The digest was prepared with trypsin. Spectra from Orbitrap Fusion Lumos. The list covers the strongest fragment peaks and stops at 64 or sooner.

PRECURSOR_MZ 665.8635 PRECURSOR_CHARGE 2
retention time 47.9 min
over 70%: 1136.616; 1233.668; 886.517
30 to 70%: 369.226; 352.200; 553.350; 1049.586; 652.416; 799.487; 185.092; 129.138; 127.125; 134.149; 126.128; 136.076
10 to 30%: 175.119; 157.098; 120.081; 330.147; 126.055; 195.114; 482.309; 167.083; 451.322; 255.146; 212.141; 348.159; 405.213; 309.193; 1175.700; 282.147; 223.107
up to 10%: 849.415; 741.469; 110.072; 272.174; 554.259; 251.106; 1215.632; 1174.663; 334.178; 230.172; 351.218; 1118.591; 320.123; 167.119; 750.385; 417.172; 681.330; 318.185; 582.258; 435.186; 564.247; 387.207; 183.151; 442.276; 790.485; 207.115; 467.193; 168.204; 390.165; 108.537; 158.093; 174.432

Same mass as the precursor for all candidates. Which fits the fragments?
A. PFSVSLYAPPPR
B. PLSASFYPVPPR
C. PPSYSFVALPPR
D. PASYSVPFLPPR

The answer is C.

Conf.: almost certain
Ions assigned: y1 at 175.119; y2 at 272.174; y3 at 369.226; y4 at 482.309; y5 at 553.350; y6 at 652.416; y7 at 799.487; y8 at 886.517; y9 at 1049.586; y10 at 1136.616; y11 at 1233.668; b2 at 195.114; b3 at 282.147; b8 at 849.415; y1-NH3 at 158.093; y2-NH3 at 255.146; y3-H2O at 351.218; y3-NH3 at 352.200; y10-H2O at 1118.591; a2 at 167.119; internal PS-CO at 157.098; internal PS-H2O at 167.083; internal PS at 185.092; internal SY-CO at 223.107; internal SY at 251.106; internal FVA at 318.185; internal PSY-H2O at 330.147; internal SFV at 334.178; internal PSY at 348.159; internal SFVA at 405.213; internal PSYSF at 582.258; internal PSYSFV at 681.330; immonium F at 120.081; immonium Y at 136.076